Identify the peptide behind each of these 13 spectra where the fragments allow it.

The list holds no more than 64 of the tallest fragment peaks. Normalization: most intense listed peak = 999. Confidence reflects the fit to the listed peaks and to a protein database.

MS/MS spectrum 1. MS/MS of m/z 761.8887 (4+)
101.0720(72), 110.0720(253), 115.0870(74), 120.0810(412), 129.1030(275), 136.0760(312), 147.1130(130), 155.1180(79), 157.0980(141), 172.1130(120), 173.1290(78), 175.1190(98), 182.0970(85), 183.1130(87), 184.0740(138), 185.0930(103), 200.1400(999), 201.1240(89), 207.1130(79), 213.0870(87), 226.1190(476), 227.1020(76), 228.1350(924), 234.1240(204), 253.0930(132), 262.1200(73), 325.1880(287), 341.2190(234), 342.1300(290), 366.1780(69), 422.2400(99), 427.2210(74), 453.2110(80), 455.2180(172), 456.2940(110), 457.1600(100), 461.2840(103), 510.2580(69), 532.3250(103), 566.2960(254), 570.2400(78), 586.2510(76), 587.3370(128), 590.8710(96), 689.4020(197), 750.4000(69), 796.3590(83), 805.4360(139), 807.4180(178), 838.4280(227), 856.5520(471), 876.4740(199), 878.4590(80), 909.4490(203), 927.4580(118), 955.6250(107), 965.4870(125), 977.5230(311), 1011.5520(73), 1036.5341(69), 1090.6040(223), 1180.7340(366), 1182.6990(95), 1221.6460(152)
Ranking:
  LSLHDPYTVAGVDPEDLMLTAC(+57.02)LAASRK with an M+1 precursor (prob. 90%)
Assignments: {"int VAG": 228.1350, "Y immonium": 136.0760, "y9": 977.5230, "int DPE": 342.1300, "y1-H2O": 129.1030, "b5": 566.2960, "H immonium": 110.0720, "y15++": 838.4280, "y10": 1090.6040, "b8-H2O": 909.4490, "y8": 876.4740, "int PEDL": 455.2180, "y11": 1221.6460, "y7": 805.4360, "y1": 147.1130, "b8": 927.4580, "y5": 532.3250, "y4": 461.2840, "int DPED": 457.1600, "b2": 201.1240, "b2-H2O": 183.1130, "int SLHD": 453.2110, "a2": 173.1290, "int PEDLM": 586.2510, "int LHD": 366.1780}

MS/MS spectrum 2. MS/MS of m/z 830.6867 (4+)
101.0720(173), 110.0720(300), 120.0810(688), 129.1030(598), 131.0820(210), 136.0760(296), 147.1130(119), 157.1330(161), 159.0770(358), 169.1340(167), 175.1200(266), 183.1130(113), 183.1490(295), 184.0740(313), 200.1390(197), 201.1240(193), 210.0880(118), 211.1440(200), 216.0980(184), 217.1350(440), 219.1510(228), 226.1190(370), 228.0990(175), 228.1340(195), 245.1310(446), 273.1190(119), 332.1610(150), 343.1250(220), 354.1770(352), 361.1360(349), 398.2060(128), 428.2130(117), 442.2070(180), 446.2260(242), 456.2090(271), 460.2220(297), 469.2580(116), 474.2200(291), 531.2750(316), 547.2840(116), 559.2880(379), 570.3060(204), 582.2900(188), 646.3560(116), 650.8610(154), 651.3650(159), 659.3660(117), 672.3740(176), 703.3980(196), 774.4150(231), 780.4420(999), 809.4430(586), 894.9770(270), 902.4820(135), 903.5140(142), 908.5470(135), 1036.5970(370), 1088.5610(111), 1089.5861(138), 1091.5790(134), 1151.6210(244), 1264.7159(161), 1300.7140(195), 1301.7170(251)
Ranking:
  GTSDIPFSQVISANIGNPQQLDQKPITFFR with an M+1 precursor (prob. 85%)
Assignments: {"y6": 780.4420, "F immonium": 120.0810, "y13++": 809.4430, "int PFSQV": 559.2880, "y8": 1036.5970, "b2": 159.0770, "int PQQ": 354.1770, "b4": 361.1360, "int PFSQ": 460.2220, "b5": 474.2200, "b5-H2O": 456.2090, "y15++": 894.9770, "y1": 175.1200, "y9": 1151.6210, "a5": 446.2260, "b4-H2O": 343.1250, "a2": 131.0820, "y4": 570.3060, "int PQQLD": 582.2900, "int PFSQVI": 672.3740, "b3-H2O": 228.0990, "Q immonium": 101.0720, "y10": 1264.7159, "int PFS": 332.1610, "y7": 908.5470, "int SAN": 273.1190, "y3": 469.2580}

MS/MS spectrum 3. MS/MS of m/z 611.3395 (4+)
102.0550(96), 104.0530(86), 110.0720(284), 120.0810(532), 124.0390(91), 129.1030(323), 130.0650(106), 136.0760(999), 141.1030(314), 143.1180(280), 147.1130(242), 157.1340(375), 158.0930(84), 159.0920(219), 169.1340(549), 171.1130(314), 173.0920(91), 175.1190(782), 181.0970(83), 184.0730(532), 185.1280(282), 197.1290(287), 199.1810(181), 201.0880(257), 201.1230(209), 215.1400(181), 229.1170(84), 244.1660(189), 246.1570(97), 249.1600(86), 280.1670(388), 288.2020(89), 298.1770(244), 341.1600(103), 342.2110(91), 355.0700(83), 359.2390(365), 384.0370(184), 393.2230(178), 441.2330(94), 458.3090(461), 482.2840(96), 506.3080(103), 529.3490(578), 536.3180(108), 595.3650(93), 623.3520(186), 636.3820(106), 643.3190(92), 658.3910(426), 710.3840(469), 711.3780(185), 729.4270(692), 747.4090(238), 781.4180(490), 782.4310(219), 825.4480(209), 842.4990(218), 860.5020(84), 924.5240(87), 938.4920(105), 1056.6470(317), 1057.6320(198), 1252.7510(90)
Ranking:
  WTAVNALDLGM(+15.99)PVTLIAEAVLAR with an M+2 precursor (prob. 98%)
Assignments: {"y1": 175.1190, "y7": 729.4270, "y5": 529.3490, "y4": 458.3090, "y6": 658.3910, "int PVT-H2O": 280.1670, "y3": 359.2390, "y10": 1056.6470, "int PVT": 298.1770, "W immonium": 159.0920, "y8": 842.4990, "b3-H2O": 341.1600, "y2": 246.1570, "E immonium": 102.0550, "b6": 643.3190, "y3-NH3": 342.2110, "y12": 1252.7510, "M immonium": 104.0530, "y1-NH3": 158.0930}

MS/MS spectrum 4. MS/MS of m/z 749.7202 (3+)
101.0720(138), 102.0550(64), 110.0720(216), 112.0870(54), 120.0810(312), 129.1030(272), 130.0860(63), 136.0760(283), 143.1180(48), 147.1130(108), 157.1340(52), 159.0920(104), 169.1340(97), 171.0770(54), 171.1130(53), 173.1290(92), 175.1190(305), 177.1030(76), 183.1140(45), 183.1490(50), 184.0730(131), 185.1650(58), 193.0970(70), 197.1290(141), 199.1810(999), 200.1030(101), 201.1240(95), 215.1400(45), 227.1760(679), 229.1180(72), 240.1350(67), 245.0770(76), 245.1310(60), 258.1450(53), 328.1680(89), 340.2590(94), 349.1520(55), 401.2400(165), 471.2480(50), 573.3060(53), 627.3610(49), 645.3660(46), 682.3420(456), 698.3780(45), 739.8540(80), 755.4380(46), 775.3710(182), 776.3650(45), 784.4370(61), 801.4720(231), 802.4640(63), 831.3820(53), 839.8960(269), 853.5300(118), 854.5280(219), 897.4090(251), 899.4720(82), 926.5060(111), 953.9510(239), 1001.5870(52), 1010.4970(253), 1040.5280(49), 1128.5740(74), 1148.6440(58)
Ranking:
  LIILDEADSMTQDAQSALRR with an M+1 precursor (prob. 99%)
Assignments: {"a2": 199.1810, "b2": 227.1760, "y12++": 682.3420, "y1": 175.1190, "y15++": 839.8960, "y18++": 1010.4970, "y16++": 897.4090, "y17++": 953.9510, "y7": 801.4720, "y14++": 775.3710, "y7++": 401.2400, "Q immonium": 101.0720, "int AQ": 200.1030, "int LD-CO": 201.1240, "b3": 340.2590, "y8-NH3": 899.4720, "y13++": 739.8540, "int DE": 245.0770, "y10-NH3": 1128.5740, "int LD": 229.1180, "E immonium": 102.0550, "y7-NH3": 784.4370, "R-NH3 immonium": 112.0870, "y10++": 573.3060, "y15-NH3++": 831.3820, "int ILDE": 471.2480}

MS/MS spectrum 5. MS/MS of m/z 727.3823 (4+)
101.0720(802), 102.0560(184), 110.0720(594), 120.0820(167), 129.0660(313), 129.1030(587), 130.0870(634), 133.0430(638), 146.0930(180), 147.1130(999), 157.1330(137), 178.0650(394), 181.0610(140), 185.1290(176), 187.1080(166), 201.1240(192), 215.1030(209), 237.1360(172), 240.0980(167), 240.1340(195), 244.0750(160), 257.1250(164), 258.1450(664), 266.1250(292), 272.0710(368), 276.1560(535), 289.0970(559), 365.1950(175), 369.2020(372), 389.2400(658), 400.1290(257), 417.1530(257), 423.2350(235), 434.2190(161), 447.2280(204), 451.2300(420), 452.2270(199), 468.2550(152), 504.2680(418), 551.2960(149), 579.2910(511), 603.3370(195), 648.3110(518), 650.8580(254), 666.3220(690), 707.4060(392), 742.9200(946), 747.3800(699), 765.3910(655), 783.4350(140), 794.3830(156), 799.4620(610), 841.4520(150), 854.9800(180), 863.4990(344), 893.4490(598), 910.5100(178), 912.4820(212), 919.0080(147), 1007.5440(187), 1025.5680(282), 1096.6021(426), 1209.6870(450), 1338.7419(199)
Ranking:
  VDVHQSVQC(+57.02)QQLALALRDE(+14.02)VVDLEK (prob. 40%)
  VDVHQSVQC(+57.02)QQLALALR(+14.02)DEVVDLEK (prob. 30%)
  VDVHQSVQC(+57.02)QQLALALRD(+14.02)EVVDLEK (prob. 15%)
Assignments, taking the likeliest candidate: {"y1": 147.1130, "y13++": 742.9200, "Q immonium": 101.0720, "b7-H2O": 747.3800, "b6": 666.3220, "y2-H2O": 258.1450, "y3": 389.2400, "b7": 765.3910, "C(cam) immonium": 133.0430, "y1-NH3": 130.0870, "y14++": 799.4620, "b8": 893.4490, "H immonium": 110.0720, "y1-H2O": 129.1030, "int QC(+57.02)": 289.0970, "y2": 276.1560, "b6-H2O": 648.3110, "b5": 579.2910, "b4": 451.2300, "y4": 504.2680, "y12++": 707.4060, "y15++": 863.4990, "int HQ": 266.1250, "int QC(+57.02)Q": 417.1530, "y11++": 650.8580, "y7++": 423.2350, "b2": 215.1030, "b8++": 447.2280, "int VHQS": 452.2270, "y5": 603.3370, "y17++": 1007.5440, "E immonium": 102.0560, "y15-NH3++": 854.9800, "int LA": 185.1290, "int VHQ": 365.1950, "int VH": 237.1360, "a2": 187.1080, "int QQ": 257.1250, "a5": 551.2960, "y16-NH3++": 919.0080, "int LA-CO": 157.1330}

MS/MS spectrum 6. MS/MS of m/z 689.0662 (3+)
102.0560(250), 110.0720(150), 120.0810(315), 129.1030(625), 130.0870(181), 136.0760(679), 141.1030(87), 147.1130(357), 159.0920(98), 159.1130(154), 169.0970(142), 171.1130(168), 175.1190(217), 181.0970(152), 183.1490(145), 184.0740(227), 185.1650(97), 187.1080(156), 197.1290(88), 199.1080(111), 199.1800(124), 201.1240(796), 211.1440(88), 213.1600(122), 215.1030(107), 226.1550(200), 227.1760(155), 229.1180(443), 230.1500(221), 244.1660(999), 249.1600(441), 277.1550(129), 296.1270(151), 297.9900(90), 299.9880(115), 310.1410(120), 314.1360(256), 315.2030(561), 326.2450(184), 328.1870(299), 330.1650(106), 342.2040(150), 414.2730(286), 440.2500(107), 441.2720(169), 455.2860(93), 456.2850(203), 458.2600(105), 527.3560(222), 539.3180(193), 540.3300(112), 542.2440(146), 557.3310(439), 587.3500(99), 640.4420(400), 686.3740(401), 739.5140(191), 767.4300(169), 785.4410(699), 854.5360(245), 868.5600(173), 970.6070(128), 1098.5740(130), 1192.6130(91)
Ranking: no peptide assigned

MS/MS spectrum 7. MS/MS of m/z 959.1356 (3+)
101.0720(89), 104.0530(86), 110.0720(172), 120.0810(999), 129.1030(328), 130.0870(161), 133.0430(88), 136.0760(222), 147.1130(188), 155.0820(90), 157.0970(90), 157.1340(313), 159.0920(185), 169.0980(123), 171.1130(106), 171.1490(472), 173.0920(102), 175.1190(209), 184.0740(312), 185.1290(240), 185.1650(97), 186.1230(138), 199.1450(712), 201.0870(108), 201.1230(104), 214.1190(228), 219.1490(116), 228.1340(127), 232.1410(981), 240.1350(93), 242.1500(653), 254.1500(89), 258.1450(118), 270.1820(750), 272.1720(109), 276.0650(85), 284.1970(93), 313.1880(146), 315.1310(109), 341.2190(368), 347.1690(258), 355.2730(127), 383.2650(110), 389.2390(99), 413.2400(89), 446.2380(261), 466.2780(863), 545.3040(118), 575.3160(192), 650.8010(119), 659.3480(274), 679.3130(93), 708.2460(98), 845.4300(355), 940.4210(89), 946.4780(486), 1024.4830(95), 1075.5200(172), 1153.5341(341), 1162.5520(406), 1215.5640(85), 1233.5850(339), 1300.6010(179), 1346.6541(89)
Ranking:
  GGVVMISHNEEFVGALASETWNVVDGR with an M+2 precursor (prob. 99%)
Assignments: {"F immonium": 120.0810, "y2": 232.1410, "int VV": 199.1450, "int GAL": 242.1500, "y8": 946.4780, "int VV-CO": 171.1490, "y10": 1162.5520, "int VGAL": 341.2190, "y7": 845.4300, "b11": 1153.5341, "y11": 1233.5850, "int GV-CO": 129.1030, "int AL-CO": 157.1340, "y6": 659.3480, "y4": 446.2380, "y3": 347.1690, "int AL": 185.1290, "b3": 214.1190, "y1": 175.1190, "W immonium": 159.0920, "b12": 1300.6010, "H immonium": 110.0720, "y9": 1075.5200, "b4": 313.1880, "a3": 186.1230, "int VGA": 228.1340, "b12++": 650.8010, "y5": 545.3040, "int IS": 201.1230, "b10": 1024.4830, "int GV": 157.0970, "y12": 1346.6541, "M immonium": 104.0530}

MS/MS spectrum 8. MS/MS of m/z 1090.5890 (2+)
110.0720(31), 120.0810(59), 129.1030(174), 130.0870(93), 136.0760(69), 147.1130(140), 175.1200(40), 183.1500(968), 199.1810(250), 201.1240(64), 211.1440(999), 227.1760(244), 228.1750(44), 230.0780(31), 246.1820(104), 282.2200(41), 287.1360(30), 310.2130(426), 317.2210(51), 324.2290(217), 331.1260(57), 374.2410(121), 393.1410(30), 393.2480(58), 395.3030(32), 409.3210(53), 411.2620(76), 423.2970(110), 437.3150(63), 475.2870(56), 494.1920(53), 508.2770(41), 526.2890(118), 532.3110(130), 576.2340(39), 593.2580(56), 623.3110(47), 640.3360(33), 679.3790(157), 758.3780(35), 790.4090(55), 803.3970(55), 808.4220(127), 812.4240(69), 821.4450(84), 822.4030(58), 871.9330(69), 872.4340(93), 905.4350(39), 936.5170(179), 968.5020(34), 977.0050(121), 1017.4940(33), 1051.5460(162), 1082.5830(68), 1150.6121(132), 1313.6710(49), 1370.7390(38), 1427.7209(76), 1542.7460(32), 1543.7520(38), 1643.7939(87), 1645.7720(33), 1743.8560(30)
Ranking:
  LLPIVTDNYVDKEFGTGAVK with an M+1 precursor (prob. 99%)
Assignments: {"int LP": 211.1440, "int LP-CO": 183.1500, "int PIV": 310.2130, "a2": 199.1810, "b2": 227.1760, "b3": 324.2290, "y9": 936.5170, "y1-H2O": 129.1030, "y10": 1051.5460, "y7": 679.3790, "y1": 147.1130, "y11": 1150.6121, "y6": 532.3110, "y8": 808.4220, "y18++": 977.0050, "y4": 374.2410, "int PIVTD": 526.2890, "int LPIV": 423.2970, "y2": 246.1820, "y16++ iso1": 872.4340, "y1-NH3": 130.0870, "y15": 1643.7939, "int PIVT": 411.2620, "y13": 1427.7209, "y16++": 871.9330, "Y immonium": 136.0760, "int VT": 201.1240, "b4": 437.3150, "F immonium": 120.0810, "y15++": 822.4030, "int TDN": 331.1260, "y5": 475.2870, "y8-H2O": 790.4090, "a4": 409.3210, "int TDNY": 494.1920, "y3": 317.2210, "y12": 1313.6710, "y14 iso1": 1543.7520, "int PIVTDN": 640.3360, "y14": 1542.7460, "int DN": 230.0780, "int DNY": 393.1410, "int GTGA": 287.1360}

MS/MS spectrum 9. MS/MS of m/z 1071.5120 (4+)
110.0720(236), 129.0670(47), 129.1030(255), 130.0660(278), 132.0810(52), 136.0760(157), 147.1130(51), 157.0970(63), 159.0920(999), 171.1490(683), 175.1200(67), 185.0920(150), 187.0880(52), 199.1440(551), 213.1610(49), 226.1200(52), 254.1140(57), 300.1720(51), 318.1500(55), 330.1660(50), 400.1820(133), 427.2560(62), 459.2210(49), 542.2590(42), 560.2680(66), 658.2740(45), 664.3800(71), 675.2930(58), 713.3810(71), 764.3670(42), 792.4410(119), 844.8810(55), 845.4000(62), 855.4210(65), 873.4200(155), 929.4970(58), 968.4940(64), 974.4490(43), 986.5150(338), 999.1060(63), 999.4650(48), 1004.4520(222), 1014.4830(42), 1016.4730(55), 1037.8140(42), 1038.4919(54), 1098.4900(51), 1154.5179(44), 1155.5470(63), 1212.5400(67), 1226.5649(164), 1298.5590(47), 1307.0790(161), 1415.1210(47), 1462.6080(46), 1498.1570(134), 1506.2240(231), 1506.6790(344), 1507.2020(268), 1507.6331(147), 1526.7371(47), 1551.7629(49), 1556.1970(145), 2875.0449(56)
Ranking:
  VVLDTGSSNLWVPSSQC(+57.02)GSIAC(+57.02)YLHN(+0.98)KYESSESSTYKK (prob. 80%)
Assignments: {"W immonium": 159.0920, "a2": 171.1490, "b2": 199.1440, "y26++": 1506.6790, "b10": 986.5150, "y1-H2O": 129.1030, "H immonium": 110.0720, "y22++": 1307.0790, "Y immonium": 136.0760, "b9": 873.4200, "int PS": 185.0920, "y27++": 1556.1970, "y26-NH3++": 1498.1570, "int PSSQ": 400.1820, "y6": 713.3810, "b9-H2O": 855.4210, "b10-H2O": 968.4940, "int PS-CO": 157.0970, "b11-NH3": 1155.5470, "b4": 427.2560, "y9": 1016.4730, "y14++": 844.8810, "y1": 147.1130, "y18++": 1098.4900, "int LW": 300.1720, "int LDT": 330.1660, "int VL": 213.1610, "y9-NH3": 999.4650, "y22-NH3++": 1298.5590, "y16-NH3++": 974.4490, "y27+++": 1037.8140}

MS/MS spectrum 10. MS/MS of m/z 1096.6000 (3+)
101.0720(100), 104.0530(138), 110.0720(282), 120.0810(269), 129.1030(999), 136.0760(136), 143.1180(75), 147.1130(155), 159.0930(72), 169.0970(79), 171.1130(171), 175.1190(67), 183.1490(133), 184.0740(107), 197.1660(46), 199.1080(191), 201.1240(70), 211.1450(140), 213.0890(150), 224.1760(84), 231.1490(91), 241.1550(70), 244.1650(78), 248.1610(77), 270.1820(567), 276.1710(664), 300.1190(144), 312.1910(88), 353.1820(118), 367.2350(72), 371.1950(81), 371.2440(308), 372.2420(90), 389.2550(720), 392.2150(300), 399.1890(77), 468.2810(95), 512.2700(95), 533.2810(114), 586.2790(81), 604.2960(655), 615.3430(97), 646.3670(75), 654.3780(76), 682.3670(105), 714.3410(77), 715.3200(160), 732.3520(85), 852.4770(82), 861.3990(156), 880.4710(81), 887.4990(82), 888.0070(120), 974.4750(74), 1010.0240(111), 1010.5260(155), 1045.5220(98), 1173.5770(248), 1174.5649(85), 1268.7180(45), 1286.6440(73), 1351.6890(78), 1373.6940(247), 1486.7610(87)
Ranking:
  FKLPTPDSVLGLPIGQHISIGAAIEQPDGSTK with an M+1 precursor (prob. 85%)
  FKLPTPDSVLGLPIGQ(+0.98)HISIGAAIEQPDGSTK (prob. 5%)
Assignments, taking the likeliest candidate: {"y1-H2O": 129.1030, "b3": 389.2550, "b2": 276.1710, "y6": 604.2960, "int VLG": 270.1820, "b3-H2O": 371.2440, "y4": 392.2150, "H immonium": 110.0720, "F immonium": 120.0810, "y12": 1173.5770, "y14": 1373.6940, "int PT": 199.1080, "int LG": 171.1130, "y7-NH3": 715.3200, "y8": 861.3990, "y20++ iso1": 1010.5260, "y1": 147.1130, "int PD": 213.0890, "int PDS": 300.1190, "int LP": 211.1450, "int LP-CO": 183.1490, "int IEQ-H2O": 353.1820, "int PIGQH": 533.2810, "y20++": 1010.0240, "Q immonium": 101.0720, "y10": 1045.5220, "int PDSVL": 512.2700, "int LPT": 312.1910, "y15": 1486.7610, "y7": 732.3520, "int IEQ": 371.1950, "y6-H2O": 586.2790, "y2": 248.1610, "y7-H2O": 714.3410, "int PDSV": 399.1890, "int LG-CO": 143.1180, "int PIGQHI": 646.3670, "y9": 974.4750, "y13": 1286.6440, "y3-H2O++": 159.0930, "int IS": 201.1240, "b12": 1268.7180}

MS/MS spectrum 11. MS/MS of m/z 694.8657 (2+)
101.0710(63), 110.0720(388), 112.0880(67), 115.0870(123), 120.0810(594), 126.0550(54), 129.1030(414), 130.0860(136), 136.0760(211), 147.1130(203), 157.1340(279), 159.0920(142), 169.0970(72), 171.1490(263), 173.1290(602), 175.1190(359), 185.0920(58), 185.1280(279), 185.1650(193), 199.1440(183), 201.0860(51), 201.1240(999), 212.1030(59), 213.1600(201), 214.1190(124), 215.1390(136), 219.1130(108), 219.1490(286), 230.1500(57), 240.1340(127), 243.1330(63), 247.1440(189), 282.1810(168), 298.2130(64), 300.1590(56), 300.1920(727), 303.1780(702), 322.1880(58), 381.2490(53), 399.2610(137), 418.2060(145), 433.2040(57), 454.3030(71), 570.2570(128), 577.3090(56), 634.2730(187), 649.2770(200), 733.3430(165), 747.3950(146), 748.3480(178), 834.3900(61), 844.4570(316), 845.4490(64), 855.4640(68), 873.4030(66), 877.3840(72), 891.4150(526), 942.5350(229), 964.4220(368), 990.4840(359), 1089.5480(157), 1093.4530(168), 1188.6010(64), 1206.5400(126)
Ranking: no reliable match

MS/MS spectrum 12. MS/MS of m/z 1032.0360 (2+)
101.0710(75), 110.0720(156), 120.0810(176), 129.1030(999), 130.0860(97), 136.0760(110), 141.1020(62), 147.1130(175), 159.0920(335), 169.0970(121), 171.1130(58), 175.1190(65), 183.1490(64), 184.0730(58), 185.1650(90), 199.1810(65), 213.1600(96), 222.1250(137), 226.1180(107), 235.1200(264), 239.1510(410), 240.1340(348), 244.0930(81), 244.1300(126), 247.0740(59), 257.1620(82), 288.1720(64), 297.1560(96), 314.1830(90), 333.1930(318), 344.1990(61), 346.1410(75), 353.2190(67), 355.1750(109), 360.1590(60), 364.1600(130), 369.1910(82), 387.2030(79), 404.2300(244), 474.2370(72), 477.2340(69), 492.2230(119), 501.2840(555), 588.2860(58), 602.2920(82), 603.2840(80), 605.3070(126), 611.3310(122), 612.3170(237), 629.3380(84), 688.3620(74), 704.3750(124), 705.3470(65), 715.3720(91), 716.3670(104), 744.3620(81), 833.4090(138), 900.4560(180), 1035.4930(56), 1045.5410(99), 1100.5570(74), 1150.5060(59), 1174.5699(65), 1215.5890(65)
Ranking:
  QKFSEILDSIGVDQPAWK with an M+2 precursor (prob. 99%)
Assignments: {"y1-H2O": 129.1030, "y4": 501.2840, "b2-H2O": 239.1510, "b2-NH3": 240.1340, "W immonium": 159.0920, "y2": 333.1930, "b3": 404.2300, "y5-NH3": 612.3170, "y8": 900.4560, "F immonium": 120.0810, "y1": 147.1130, "int PA": 169.0970, "int PAW": 355.1750, "int QP": 226.1180, "b6-NH3": 716.3670, "y1-NH3": 130.0860, "int QPA": 297.1560, "b6-H2O": 715.3720, "y5": 629.3380, "b5-H2O": 602.2920, "b2": 257.1620, "int DQ": 244.0930, "y6": 744.3620, "b5-NH3": 603.2840, "b3-NH3": 387.2030, "a1": 101.0710, "y10": 1100.5570, "b4-NH3": 474.2370, "int FSEI": 477.2340, "y11": 1215.5890, "int PA-CO": 141.1020, "int IG": 171.1130}

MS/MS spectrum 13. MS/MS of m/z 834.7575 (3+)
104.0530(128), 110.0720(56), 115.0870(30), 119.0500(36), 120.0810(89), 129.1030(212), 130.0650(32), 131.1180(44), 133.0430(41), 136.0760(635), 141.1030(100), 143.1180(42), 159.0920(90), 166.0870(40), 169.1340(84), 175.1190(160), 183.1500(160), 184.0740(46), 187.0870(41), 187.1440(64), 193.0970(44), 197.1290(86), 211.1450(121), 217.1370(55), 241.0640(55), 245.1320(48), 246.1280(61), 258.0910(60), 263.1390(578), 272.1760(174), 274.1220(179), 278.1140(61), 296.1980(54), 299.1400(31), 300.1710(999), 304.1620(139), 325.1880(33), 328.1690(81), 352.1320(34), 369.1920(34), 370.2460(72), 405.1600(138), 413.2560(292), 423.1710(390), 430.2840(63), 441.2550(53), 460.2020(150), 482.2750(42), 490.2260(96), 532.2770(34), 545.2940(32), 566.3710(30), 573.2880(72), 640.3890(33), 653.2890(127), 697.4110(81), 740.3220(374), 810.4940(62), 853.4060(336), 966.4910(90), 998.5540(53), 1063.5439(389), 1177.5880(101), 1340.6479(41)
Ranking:
  GLKAPVMLMGYYNPLLSYGEER with an M+1 precursor (prob. 99%)
Assignments: {"Y immonium": 136.0760, "y9": 1063.5439, "y6": 740.3220, "y7": 853.4060, "y1": 175.1190, "y2": 304.1620, "M immonium": 104.0530, "y5": 653.2890, "y10": 1177.5880, "b3-H2O++": 141.1030, "y4": 490.2260, "y8": 966.4910, "int PVM": 328.1690, "b7": 697.4110, "b4": 370.2460, "b8": 810.4940, "int PVML": 441.2550, "b10": 998.5540, "a2": 143.1180, "y11": 1340.6479, "int MGY": 352.1320, "y9++": 532.2770, "int NPL": 325.1880, "b6": 566.3710}

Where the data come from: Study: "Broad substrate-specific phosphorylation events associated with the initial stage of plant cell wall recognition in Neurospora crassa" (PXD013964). The sample analysed here came from Neurospora crassa. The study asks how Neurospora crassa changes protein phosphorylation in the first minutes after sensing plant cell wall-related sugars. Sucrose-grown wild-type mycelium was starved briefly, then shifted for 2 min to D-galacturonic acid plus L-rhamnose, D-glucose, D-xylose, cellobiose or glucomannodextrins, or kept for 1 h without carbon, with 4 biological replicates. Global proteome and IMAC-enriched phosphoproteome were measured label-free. Sample conditions: strain: FGSC 2489; genotype: wild type; medium: Vogel's salts, pre-grown on 2% sucrose; treatment: D-galacturonic acid + L-rhamnose; dose: 1 mM each; time: 2 minute. The peptides result from digestion with trypsin. The mass spectrometer was Q Exactive.